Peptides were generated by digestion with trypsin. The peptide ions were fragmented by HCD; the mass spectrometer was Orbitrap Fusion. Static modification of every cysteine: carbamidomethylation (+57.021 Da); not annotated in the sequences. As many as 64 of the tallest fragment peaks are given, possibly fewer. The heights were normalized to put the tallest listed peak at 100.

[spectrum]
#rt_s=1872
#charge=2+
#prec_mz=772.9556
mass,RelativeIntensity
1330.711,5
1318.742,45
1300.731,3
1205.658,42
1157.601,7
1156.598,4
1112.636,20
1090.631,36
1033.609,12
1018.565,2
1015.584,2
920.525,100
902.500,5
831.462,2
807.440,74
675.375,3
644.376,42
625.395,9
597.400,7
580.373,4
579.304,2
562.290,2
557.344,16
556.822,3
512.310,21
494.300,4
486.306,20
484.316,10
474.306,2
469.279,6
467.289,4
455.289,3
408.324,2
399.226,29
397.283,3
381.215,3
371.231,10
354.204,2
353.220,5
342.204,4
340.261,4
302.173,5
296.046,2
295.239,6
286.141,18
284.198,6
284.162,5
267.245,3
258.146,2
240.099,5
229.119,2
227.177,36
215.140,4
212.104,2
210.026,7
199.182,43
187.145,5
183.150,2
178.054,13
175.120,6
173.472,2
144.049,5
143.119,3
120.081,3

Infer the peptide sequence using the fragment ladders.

The precursor at m/z 772.9556, charge 2+, has a neutral mass of 1543.897 Da.

Reading from the C-terminal end, the y series starts at water plus a proton (19.018):
y1 175.120: +156.102 = R
y 486.306: +311.186 = residues not identified by this step
y 557.344: +71.038 = A
y 644.376: +87.032 = S
y 807.440: +163.064 = Y
y 920.525: +113.085 = L/I
y 1033.609: +113.084 = L/I
y 1090.631: +57.022 = G
y 1205.658: +115.027 = D
y 1318.742: +113.084 = L/I
Remaining mass between the last y ion and MH+: 226.16 = maybe L/I + L/I

b ladder (N-terminus first), start = proton (1.007):
b2 227.177: +226.170 = maybe L/I + L/I
b3 340.261: +113.084 = L/I
b4 455.289: +115.028 = D
b5 512.310: +57.021 = G
b6 625.395: +113.085 = L/I

Together the steps give [226.170 Da]LDGLLYSA[311.186 Da]R, with each open stretch written as its mass. I and L are not distinguished.

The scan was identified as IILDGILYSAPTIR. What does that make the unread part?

II weighs 226.168, for the gap of 226.170.
PTI weighs 311.185, for the gap of 311.186.
Peptide mass: 1543.897 Da (calculated).

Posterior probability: 0.99
Ion assignments:
| m/z | ion |
|---|---|
| 175.120 | y1 |
| 187.145 | internal-TI-CO |
| 199.182 | a2 |
| 215.140 | internal-TI |
| 227.177 | b2 |
| 229.119 | internal-LD |
| 284.198 | internal-GIL |
| 286.141 | internal-LDG |
| 340.261 | b3 |
| 342.204 | internal-ILD |
| 399.226 | internal-ILDG |
| 455.289 | b4 |
| 469.279 | y4-NH3 |
| 484.316 | a5 |
| 486.306 | y4 |
| 494.300 | b5-H2O |
| 512.310 | b5 |
| 557.344 | y5 |
| 597.400 | a6 |
| 625.395 | b6 |
| 644.376 | y6 |
| 807.440 | y7 |
| 920.525 | y8 |
| 1033.609 | y9 |
| 1090.631 | y10 |
| 1205.658 | y11 |
| 1300.731 | y12-H2O |
| 1318.742 | y12 |